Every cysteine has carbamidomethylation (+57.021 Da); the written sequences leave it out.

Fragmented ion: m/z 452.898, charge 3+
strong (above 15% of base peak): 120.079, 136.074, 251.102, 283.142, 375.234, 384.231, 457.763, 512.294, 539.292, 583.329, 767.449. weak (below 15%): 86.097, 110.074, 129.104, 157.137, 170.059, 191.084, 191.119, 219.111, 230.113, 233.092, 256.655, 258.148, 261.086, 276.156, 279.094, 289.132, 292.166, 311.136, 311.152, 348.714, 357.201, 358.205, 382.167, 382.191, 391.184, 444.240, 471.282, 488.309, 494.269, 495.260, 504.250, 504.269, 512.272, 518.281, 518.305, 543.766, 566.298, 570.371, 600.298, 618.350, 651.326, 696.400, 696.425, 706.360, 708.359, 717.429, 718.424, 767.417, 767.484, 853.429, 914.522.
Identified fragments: 276.156: y2, 391.184: y3, 504.269: y4, 708.359: y6, 518.305: b4, 706.360: b6, 853.429: b7, 129.104: y1-H2O, 258.148: y2-H2O, 86.097: L/I immonium, 120.079: F immonium
Putative IDs:
#1 KFIEMGFIDEK (prob. 0.90)
Elemental formula: C63H97N13O18S
Matched intensity: 14%

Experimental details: organism=Homo sapiens. Cleavage enzyme: trypsin. Spectra were acquired on TripleTOF 5600.